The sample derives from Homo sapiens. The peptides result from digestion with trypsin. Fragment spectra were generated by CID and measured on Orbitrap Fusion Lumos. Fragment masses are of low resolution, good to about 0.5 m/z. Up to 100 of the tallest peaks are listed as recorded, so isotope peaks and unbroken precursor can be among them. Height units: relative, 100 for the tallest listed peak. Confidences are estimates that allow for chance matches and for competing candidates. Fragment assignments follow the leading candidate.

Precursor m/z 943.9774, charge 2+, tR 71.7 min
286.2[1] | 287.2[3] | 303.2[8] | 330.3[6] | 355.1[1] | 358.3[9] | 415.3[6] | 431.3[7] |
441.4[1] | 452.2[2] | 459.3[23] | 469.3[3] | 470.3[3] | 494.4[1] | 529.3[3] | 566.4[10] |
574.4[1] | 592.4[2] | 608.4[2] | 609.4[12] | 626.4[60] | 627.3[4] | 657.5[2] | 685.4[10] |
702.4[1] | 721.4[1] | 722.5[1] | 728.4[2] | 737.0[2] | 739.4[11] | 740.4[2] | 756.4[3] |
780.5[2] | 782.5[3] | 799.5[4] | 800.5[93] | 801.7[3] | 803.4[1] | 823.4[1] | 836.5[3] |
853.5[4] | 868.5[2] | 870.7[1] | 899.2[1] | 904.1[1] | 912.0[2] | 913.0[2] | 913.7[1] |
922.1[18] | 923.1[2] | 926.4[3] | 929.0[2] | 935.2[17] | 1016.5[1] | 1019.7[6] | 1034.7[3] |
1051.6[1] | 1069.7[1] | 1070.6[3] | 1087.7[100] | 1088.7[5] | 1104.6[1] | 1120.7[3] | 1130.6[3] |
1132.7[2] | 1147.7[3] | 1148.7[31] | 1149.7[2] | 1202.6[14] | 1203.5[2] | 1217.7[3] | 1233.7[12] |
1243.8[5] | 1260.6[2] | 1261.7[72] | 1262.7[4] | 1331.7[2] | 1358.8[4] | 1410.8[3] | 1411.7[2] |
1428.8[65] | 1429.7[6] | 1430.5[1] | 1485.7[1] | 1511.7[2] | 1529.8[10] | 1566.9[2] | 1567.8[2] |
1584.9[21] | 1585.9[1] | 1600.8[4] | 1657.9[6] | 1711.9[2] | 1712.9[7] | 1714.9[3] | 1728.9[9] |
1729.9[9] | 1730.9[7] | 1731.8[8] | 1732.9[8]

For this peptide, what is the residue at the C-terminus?
R = arginine.

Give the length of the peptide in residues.
Residues: 15.

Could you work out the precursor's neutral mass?
1885.940 Da, obtained as 2 × (m/z − 1.00728).

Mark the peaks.
287.2 b1; 303.2 y2; 330.3 a2; 358.3 b2; 415.3 y3-NH3; 431.3 a3; 459.3 b3; 529.3 y4; 609.4 y5-NH3; 626.4 y5; 627.3 y5 isotope; 685.4 b5; 739.4 y6; 740.4 y6 isotope; 782.5 b6-H2O; 800.5 b6; 836.5 y7-NH3; 853.5 y7; 935.2 prec-H2O^2+; 1034.7 b8; 1070.6 y9-NH3; 1087.7 y9; 1088.7 y9 isotope; 1130.6 b9-H2O; 1148.7 b9; 1149.7 b9 isotope; 1202.6 y10; 1203.5 y10 isotope; 1233.7 a10; 1243.8 b10-H2O; 1261.7 b10; 1262.7 b10 isotope; 1358.8 b11; 1410.8 y12-H2O; 1428.8 y12; 1429.7 y12 isotope; 1511.7 y13-H2O; 1529.8 y13; 1566.9 b13-H2O; 1584.9 b13; 1585.9 b13 isotope; 1600.8 y14; 1712.9 b14

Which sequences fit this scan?
(tmt)-GATPEDFSNLPPEQR [0.99]

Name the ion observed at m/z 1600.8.
The identity of the m/z 1600.8 peak is y14: the last 14 residues (ATPEDFSNLPPEQR), charge 1+.